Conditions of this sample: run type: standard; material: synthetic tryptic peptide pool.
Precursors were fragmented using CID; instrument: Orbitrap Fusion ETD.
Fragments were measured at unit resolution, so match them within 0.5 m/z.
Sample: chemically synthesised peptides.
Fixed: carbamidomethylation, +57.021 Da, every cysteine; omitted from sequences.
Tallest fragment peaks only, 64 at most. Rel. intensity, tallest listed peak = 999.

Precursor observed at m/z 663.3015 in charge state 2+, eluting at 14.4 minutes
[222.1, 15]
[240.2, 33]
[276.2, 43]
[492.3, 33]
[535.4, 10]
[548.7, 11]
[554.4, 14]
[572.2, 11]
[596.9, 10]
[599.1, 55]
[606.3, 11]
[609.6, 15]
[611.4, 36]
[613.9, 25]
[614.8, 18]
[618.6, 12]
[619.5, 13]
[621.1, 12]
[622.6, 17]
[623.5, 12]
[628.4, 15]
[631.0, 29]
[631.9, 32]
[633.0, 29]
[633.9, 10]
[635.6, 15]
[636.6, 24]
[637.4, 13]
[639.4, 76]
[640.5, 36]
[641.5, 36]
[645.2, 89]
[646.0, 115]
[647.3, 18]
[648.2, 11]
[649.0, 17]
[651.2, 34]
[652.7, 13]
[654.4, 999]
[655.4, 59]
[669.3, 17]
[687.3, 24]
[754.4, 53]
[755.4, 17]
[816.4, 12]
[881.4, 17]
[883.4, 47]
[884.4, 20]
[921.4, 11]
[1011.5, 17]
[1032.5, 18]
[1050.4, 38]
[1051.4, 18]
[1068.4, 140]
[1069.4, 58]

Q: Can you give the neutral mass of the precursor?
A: It is 1324.588 Da, since (m/z − 1.00728) × 2 gives that value.

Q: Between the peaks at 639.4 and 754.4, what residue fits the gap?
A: The interval measures 115.0 and matches aspartate (D), residue mass 115.0.

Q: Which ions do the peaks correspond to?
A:
b2-H2O	240.2
y2	276.2
y4	492.3
y5	639.4
y5 13C	640.5
prec-H2O^2	654.4
b6	687.3
y6	754.4
y6 13C	755.4
y7	883.4
y7 13C	884.4
y9	1068.4
y9 13C	1069.4

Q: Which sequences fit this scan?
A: EKGQEDFSETR, probability 99%